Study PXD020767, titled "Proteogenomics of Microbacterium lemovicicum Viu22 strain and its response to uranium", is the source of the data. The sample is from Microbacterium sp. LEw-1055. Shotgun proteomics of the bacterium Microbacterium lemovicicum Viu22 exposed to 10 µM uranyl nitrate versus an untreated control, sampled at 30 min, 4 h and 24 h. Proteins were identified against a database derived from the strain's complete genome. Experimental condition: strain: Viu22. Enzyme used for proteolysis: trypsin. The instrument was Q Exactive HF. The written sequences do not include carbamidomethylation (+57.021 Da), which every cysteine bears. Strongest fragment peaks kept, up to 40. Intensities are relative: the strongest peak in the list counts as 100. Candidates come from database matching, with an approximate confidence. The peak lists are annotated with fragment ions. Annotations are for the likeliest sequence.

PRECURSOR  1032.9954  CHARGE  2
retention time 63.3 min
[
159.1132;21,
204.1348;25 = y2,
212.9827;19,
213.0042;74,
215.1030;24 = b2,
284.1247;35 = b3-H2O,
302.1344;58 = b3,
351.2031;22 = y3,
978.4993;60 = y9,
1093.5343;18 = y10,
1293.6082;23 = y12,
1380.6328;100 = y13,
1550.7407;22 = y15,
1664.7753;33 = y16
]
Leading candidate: VDSVNGLSAEDAGDRVEFGK - 0.99
Elemental formula: C86H137N25O34 | Explained intensity: 79% | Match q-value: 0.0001 | Measured neutral mass: 2063.976 Da